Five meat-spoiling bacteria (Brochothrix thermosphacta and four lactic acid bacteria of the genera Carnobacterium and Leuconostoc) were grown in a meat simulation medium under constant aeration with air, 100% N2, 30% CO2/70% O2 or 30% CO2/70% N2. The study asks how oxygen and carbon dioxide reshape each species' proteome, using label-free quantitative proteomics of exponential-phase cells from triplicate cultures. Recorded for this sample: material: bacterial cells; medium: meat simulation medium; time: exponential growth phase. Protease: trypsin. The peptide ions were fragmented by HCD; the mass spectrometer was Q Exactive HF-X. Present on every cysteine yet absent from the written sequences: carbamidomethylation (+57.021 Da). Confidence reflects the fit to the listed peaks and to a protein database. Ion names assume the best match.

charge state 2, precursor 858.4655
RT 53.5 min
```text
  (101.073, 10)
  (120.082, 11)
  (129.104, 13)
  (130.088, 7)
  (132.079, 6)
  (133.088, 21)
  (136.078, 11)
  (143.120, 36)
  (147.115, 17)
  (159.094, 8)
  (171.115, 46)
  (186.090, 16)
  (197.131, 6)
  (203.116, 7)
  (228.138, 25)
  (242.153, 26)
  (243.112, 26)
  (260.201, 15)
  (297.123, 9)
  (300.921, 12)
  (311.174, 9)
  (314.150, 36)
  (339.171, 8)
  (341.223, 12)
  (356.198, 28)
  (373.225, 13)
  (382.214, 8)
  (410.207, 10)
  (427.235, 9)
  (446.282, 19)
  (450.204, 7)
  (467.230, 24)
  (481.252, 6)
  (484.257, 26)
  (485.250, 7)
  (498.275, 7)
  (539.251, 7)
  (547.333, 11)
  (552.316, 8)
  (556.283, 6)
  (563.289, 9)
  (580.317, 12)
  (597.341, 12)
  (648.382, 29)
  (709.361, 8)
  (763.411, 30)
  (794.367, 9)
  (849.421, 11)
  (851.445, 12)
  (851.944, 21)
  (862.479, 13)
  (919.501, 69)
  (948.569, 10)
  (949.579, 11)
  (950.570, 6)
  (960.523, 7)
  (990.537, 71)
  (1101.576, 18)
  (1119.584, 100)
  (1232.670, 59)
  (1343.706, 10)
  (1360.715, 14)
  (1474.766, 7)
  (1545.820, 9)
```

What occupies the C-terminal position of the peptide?
It is lysine (K).

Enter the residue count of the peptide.
16 residues.

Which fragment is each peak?
y1 +K (147.12), y2 +L (260.20), y3 +W (446.28), y4 +T (547.33), y5 +T (648.38), y6 +D (763.41), y7 +V (862.48), y8 +G (919.50), y9 +A (990.54), y10 +E (1119.58), y11 +L (1232.67), y13 +NQ (1474.77), y14 +A (1545.82), b2 +AV (171.12), b3 +A (242.15), b4 +N (356.20), b5 +Q (484.26), b6 +L (597.34), y1-H2O (129.10), y1-NH3 (130.09), y10-H2O (1101.58), y12-NH3 (1343.71), b4-NH3 (339.17), b5-NH3 (467.23), b6-NH3 (580.32), b7-NH3 (709.36), a2 (143.12), int(AN) (186.09), int(AGV) (228.14), int(NQ) (243.11), int(ANQ) (314.15), int(ANQL) (427.24), imm(Q) (101.07), imm(W) (159.09)

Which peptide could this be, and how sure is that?
AVANQLEAGVDTTWLK (confidence 99%)